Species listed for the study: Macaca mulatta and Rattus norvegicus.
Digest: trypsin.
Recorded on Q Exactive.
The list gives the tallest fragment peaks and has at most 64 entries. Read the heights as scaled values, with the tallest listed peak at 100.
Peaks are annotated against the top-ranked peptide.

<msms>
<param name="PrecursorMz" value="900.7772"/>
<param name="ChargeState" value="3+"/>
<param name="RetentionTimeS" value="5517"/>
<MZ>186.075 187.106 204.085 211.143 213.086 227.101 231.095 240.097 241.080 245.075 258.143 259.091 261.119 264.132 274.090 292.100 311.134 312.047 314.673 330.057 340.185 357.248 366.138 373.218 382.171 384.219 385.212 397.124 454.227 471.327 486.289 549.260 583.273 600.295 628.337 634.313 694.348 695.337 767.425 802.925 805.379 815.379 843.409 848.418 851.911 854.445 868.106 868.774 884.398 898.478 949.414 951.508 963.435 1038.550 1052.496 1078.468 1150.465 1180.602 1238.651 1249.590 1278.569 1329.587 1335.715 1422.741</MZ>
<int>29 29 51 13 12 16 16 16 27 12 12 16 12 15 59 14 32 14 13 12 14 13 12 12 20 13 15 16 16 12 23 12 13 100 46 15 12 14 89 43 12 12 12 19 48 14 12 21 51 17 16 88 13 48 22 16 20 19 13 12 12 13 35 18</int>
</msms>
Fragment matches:
  187.11 a(2)
  258.14 y(2)-H2O
  340.19 PIE internal
  384.22 y(7)++
  486.29 y(4)
  634.31 b(12)-H3PO4++
  767.43 y(7)
  802.93 y(16)-NH3++
  815.38 b(7)
  854.45 y(8)
  868.11 p-H3PO4+++
  884.40 b(8)-H3PO4
  951.51 y(9)
  1038.55 y(10)
  1052.50 b(10)-H3PO4
  1150.47 b(10)
  1180.60 b(11)-H3PO4
  1238.65 y(12)
  1278.57 b(11)
  1335.72 y(13)
  1422.74 y(14)
Putative IDs:
  DVSDERLS[Phospho]PAKSPSLSPSPPSPIEK | 80%
  DVS[Phospho]DERLSPAKSPSLSPSPPSPIEK | 5%
Same sequence; the site is what is uncertain.
From protein: Microtubule-associated protein 1B (Map1b, P15205); Taxon: Rattus norvegicus; Measured neutral mass: 2699.310 Da